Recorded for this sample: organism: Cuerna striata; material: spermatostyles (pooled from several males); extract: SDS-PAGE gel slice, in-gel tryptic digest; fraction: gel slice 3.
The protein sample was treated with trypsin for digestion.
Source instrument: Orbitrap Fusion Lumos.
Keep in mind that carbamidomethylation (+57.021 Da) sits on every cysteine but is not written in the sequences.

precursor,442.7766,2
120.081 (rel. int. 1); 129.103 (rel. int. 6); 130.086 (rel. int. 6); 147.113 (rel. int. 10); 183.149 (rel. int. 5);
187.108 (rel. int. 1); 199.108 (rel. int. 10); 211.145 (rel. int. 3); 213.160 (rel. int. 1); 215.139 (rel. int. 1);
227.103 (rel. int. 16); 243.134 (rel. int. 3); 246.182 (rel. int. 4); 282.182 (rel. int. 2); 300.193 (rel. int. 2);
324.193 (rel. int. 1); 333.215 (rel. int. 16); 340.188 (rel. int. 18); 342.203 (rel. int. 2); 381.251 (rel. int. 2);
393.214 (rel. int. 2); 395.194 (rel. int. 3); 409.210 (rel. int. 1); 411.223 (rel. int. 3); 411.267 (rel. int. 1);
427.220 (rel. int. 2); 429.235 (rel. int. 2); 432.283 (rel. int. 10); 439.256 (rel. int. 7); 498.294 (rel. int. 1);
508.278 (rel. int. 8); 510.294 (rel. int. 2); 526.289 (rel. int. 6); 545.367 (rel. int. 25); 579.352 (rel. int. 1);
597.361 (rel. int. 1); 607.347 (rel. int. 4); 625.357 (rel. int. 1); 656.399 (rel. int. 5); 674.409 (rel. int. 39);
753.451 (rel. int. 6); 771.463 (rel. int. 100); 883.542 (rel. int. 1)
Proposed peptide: LPELVSVK
ID confidence: 99%
Other candidates: none close
Modifications: none | Chemical formula: C41H73N9O12 | Theoretical neutral mass: 883.5379 Da | Mass error: +0.9 ppm | Share of listed intensity explained: 90% | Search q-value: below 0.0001 | Protein match: Uncharacterized protein (g.25370, A0A1B6FE22) | Position in protein: 407-414 | Precursor neutral mass: 883.539 Da | Residues whose order the peaks leave open: none
Fragment matches:
120.081 (rel. int. 1) "n/a"; 129.103 (rel. int. 6) "y(1)-H2O"; 130.086 (rel. int. 6) "y(1)-NH3"; 147.113 (rel. int. 10) "y(1)"; 183.149 (rel. int. 5) "a(2)";
187.108 (rel. int. 1) "int VS"; 199.108 (rel. int. 10) "int PE-CO"; 211.145 (rel. int. 3) "b(2)"; 213.160 (rel. int. 1) "int LV"; 215.139 (rel. int. 1) "int EL-CO";
227.103 (rel. int. 16) "int PE"; 243.134 (rel. int. 3) "int EL"; 246.182 (rel. int. 4) "y(2)"; 282.182 (rel. int. 2) "int LVS-H2O"; 300.193 (rel. int. 2) "int LVS";
324.193 (rel. int. 1) "int ELV-H2O"; 333.215 (rel. int. 16) "y(3)"; 340.188 (rel. int. 18) "b(3)"; 342.203 (rel. int. 2) "int ELV"; 381.251 (rel. int. 2) "n/a";
393.214 (rel. int. 2) "n/a"; 395.194 (rel. int. 3) "n/a"; 409.210 (rel. int. 1) "n/a"; 411.223 (rel. int. 3) "n/a"; 411.267 (rel. int. 1) "n/a";
427.220 (rel. int. 2) "n/a"; 429.235 (rel. int. 2) "int ELVS"; 432.283 (rel. int. 10) "y(4)"; 439.256 (rel. int. 7) "int PELV"; 498.294 (rel. int. 1) "n/a";
508.278 (rel. int. 8) "n/a"; 510.294 (rel. int. 2) "n/a"; 526.289 (rel. int. 6) "int PELVS"; 545.367 (rel. int. 25) "y(5)"; 579.352 (rel. int. 1) "n/a";
597.361 (rel. int. 1) "n/a"; 607.347 (rel. int. 4) "n/a"; 625.357 (rel. int. 1) "int PELVSV"; 656.399 (rel. int. 5) "y(6)-H2O"; 674.409 (rel. int. 39) "y(6)";
753.451 (rel. int. 6) "y(7)-H2O"; 771.463 (rel. int. 100) "y(7)"; 883.542 (rel. int. 1) "n/a"